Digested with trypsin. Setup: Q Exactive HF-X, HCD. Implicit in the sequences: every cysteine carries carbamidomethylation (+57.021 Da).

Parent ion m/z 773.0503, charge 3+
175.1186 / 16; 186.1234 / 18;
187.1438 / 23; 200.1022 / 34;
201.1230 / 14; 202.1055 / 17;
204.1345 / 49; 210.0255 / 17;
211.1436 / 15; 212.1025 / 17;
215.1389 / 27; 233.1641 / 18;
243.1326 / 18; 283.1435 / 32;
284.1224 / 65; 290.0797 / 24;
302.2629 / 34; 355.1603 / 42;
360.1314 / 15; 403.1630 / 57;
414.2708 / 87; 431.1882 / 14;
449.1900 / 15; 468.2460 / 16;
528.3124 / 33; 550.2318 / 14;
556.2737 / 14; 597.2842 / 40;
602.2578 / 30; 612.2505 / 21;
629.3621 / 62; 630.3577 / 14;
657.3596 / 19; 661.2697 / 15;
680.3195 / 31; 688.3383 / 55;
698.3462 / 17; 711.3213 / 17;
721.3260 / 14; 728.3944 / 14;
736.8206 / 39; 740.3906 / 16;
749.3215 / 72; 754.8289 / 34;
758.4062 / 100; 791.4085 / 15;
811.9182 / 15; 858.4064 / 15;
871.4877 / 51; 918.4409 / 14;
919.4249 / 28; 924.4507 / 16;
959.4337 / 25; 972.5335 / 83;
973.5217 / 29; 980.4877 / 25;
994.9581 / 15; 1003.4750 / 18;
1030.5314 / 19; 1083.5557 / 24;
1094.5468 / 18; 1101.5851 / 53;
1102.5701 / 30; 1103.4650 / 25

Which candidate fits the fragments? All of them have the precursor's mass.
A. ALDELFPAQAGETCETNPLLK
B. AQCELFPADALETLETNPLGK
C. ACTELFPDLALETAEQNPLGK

The answer is AQCELFPADALETLETNPLGK, option B.

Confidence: 0.99
Fragment assignments: 186.12 = y2-H2O+, 200.10 = b2+, 204.13 = y2+, 284.12 = int PAD, 355.16 = int PADA, 360.13 = b3+, 403.16 = int CEL, 414.27 = y4+, 431.19 = int FPAD, 468.25 = int PADAL, 528.31 = y5+, 550.23 = int CELF, 597.28 = int PADALE, 602.26 = b5+, 629.36 = y6+, 740.39 = y7-H2O+, 749.32 = b6+, 758.41 = y7+, 871.49 = y8+, 972.53 = y9+, 1083.56 = y10-H2O+, 1101.59 = y10+, 1103.47 = b10+